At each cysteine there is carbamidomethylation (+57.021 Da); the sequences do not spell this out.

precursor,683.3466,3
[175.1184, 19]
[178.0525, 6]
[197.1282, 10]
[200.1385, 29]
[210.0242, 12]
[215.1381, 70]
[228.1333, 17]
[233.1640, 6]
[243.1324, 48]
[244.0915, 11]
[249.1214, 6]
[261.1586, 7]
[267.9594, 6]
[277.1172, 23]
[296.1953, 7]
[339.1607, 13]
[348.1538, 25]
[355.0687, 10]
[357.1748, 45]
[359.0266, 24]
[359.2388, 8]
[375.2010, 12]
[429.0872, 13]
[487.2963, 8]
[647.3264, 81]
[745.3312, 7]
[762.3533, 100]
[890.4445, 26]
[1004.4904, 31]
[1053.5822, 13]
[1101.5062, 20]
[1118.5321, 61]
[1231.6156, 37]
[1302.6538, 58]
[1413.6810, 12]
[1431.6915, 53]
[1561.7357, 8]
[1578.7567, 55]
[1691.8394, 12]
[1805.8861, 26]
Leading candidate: LENLFEALNNKN[Deamidated]CQALR 0.99
Modifications: deamidation on N12
Formula: C87H142N26O29S
Matched intensity: 90%
Bond coverage: 14 of 16
Protein match: Caspase-14 (CASP14, P31944)
Position in protein: 105-121
Residues whose order the peaks leave open: L1-E2, A15-L16
Annotated peaks:
y1: 175.12
y3: 359.24
y4: 487.30
y5: 647.33
y6: 762.35
y7: 890.44
y8: 1004.49
y9: 1118.53
y10: 1231.62
y11: 1302.65
y12: 1431.69
y13: 1578.76
y14: 1691.84
y15: 1805.89
b2: 243.13
b3: 357.17
b13: 1561.74
y6-NH3: 745.33
y9-NH3: 1101.51
y12-H2O: 1413.68
b3-H2O: 339.16
a2: 215.14
NL-CO internal: 200.14
NL internal: 228.13
LF-CO internal: 233.16
EN internal: 244.09
FE-CO internal: 249.12
LF internal: 261.16
FE internal: 277.12
FEA internal: 348.15
NLF internal: 375.20

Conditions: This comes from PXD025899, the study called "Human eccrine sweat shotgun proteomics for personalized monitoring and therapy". Material from Homo sapiens was analysed. Protease for the digest: trypsin. The instrument used was Q Exactive Plus. Peaks come from MaxQuant's processed lists, in which most multiply charged fragments are given as 1+.